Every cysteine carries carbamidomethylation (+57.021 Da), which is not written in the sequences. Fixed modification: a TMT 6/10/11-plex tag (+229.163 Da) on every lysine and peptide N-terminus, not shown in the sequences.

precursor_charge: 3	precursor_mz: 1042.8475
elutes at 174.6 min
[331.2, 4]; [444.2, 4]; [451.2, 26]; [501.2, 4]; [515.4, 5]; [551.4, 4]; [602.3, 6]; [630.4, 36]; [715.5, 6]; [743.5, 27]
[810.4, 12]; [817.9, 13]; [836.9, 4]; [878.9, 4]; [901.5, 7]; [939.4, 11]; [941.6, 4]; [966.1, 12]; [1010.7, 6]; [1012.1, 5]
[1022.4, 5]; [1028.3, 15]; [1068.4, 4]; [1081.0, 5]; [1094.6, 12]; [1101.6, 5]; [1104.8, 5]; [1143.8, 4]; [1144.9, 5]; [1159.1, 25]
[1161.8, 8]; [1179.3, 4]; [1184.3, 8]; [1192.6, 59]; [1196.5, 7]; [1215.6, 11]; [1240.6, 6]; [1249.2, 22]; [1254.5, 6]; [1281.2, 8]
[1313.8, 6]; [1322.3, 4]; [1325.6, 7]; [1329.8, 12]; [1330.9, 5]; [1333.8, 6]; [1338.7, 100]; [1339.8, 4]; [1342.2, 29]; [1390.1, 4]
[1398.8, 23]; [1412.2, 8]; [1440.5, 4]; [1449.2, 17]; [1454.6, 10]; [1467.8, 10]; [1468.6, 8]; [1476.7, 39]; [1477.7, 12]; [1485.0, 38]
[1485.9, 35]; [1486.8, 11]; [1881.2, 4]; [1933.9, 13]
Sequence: TLGEIPTYGLAGNREEQEELMDFER (prob. 99%)
Molecular formula: C132[13C]4H213N34[15N]O47S
Calculated monoisotopic mass: 3125.5178 Da
Mass error: +0.9 ppm
Share of listed intensity explained: 69%
Source protein: U4/U6.U5 tri-snRNP-associated protein 1 (SART1, O43290)
Residues: 562-586
Order taken from the database: P6-T7, L10-R14
Peak labels: {"y3": 451.2, "y6": 810.4, "y7": 939.4, "y8": 1068.4, "y9": 1196.5, "y10": 1325.6, "y11": 1454.6, "y17++": 1012.1, "y20++": 1192.6, "y21++": 1249.2, "y22++": 1313.8, "y23++": 1342.2, "y24++": 1398.8, "b1": 331.2, "b2": 444.2, "b3": 501.2, "b4": 630.4, "b5": 743.5, "b7": 941.6, "b8": 1104.8, "b9": 1161.8, "b14++": 836.9, "b15++": 901.5, "b16++": 966.1, "b18++": 1094.6, "b19++": 1159.1, "b20++": 1215.6, "b21++": 1281.2, "b22++": 1338.7, "b23++": 1412.2, "b24++": 1476.7, "b22-H2O++": 1329.8, "b24-H2O++": 1467.8, "a4": 602.3, "a5": 715.5}

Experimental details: Origin (species): Homo sapiens. Conditions of this sample: run type: fraction series; strain: Jurkat; material: cells; health: T-cell acute lymphoblastic leukemia cell line; time: 4 hours; tmt channels: vehicle (DMSO) x3, ALV1 1 µM, ALV2 1 µM; fraction: 7. Protein cleavage by trypsin. Note that the data were acquired on Orbitrap Fusion Lumos with CID fragmentation. Fragment masses are of low resolution, good to about 0.5 m/z.